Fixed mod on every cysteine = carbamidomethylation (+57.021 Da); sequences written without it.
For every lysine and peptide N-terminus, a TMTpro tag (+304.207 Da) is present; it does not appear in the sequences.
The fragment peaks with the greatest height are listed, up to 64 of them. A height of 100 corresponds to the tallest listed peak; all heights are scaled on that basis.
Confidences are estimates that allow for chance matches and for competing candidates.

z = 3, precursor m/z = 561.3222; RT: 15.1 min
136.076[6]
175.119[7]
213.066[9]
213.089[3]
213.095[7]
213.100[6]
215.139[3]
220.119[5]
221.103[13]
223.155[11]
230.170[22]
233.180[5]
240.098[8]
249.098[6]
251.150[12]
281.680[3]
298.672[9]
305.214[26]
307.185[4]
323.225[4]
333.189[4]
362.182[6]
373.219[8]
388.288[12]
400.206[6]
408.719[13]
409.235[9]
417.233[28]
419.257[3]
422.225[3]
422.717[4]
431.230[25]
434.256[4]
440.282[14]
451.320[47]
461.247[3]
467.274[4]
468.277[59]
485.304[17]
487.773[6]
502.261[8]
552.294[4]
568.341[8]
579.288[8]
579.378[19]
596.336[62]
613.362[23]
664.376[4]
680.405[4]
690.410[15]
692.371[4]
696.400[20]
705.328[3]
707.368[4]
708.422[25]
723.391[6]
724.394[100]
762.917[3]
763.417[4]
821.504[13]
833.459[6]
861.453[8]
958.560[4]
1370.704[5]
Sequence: YQQHLEQK
Probability: 99%
Modifications: only the fixed ones | Chemical formula: C63[13C]14H122N16[15N]4O21 | Calculated monoisotopic mass: 1680.9444 Da | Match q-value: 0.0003 | Protein's organism: Rattus norvegicus | Precursor neutral mass: 1680.945 Da | Residues whose order the peaks leave open: none
Peaks accounted for: imm Y (136.076) | int HL-CO (223.155) | int HL (251.150) | y2-NH3++ (281.680) | intact tag (305.214) | b4-H2O++ (422.225) | b4-NH3++ (422.717) | b4++ (431.230) | a1 (440.282) | y1 (451.320) | b1 (468.277) | b5++ (487.773) | b6++ (552.294) | a2 (568.341) | y2 (579.378) | b2 (596.336) | y3-H2O (690.410) | a3 (696.400) | b3-NH3 (707.368) | y3 (708.422) | b3 (724.394) | y4 (821.504) | a4 (833.459) | b4 (861.453) | y5 (958.560)

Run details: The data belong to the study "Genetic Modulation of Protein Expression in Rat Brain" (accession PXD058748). In terms of species, the sample is from Rattus norvegicus. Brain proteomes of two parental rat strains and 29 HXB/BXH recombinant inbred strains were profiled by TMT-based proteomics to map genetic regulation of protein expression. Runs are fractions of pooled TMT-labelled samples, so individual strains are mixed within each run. Recorded for this sample: material: whole brain. Protease used: trypsin. The mass spectrometer used was Orbitrap Fusion, with HCD as the fragmentation method.